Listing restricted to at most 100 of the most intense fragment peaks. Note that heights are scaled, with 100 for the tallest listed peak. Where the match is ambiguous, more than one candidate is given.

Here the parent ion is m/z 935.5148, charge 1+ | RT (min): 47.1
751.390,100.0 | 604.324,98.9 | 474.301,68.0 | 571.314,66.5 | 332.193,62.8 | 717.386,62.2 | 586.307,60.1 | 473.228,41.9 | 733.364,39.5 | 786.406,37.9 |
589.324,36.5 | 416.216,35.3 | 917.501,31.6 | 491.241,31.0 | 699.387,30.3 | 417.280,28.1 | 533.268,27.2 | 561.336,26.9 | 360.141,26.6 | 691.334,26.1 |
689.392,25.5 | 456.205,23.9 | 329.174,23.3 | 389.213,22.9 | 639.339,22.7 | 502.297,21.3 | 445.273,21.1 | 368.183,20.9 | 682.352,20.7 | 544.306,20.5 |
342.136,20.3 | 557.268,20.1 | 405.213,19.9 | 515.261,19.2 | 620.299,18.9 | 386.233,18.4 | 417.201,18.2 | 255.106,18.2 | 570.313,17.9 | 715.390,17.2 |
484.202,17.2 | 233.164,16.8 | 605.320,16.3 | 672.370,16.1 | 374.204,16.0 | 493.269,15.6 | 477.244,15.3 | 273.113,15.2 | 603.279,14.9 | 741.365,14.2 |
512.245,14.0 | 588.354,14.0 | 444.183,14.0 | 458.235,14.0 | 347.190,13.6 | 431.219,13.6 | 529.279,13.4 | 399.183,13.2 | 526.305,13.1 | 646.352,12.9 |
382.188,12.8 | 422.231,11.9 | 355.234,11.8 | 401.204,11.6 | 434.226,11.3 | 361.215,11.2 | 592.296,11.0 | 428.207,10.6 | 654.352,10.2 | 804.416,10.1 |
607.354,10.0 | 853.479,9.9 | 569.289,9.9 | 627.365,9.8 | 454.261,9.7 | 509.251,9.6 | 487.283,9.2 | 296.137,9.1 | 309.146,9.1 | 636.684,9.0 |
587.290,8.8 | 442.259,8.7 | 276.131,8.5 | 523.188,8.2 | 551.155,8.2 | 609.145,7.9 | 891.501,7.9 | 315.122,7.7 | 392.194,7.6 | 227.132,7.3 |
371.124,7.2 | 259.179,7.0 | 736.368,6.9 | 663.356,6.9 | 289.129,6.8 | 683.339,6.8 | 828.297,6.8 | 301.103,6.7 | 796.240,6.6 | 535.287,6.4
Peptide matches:
1) LAFLGSQSL: 0.80
2) LFAIGSQLS: 0.20
More than one sequence is compatible with the scan.
Neutral mass: 934.508 Da
Interpreted peaks (best match): 255.106 [internal-GSQ-18], 273.113 [internal-GSQ], 329.174 [y3-18], 332.193 [b3], 347.190 [y3], 389.213 [internal-AFLG], 405.213 [internal-FLGS], 416.216 [y4-18], 417.280 [a4], 445.273 [b4], 473.228 [y5-18], 474.301 [a5], 491.241 [y5], 502.297 [b5], 561.336 [a6], 571.314 [b6-18], 589.324 [b6], 604.324 [y6], 605.320 [y6+i], 689.392 [a7], 717.386 [b7], 751.390 [y7], 786.406 [b8-18], 804.416 [b8], 917.501 [parent-18]

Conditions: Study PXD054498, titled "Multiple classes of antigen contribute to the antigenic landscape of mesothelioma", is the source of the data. The sample analysed here came from Homo sapiens. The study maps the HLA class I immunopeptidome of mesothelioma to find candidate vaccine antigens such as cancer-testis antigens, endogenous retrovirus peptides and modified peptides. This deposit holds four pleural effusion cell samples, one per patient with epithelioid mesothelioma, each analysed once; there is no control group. Recorded for this sample: material: pleural effusion cells; clinical group: epithelioid malignant pleural mesothelioma; extract: HLA class I peptides (W6/32 immunoprecipitation). The peptides were analyzed without enzymatic digestion. The measurements were made on Bruker Daltonics timsTOF series.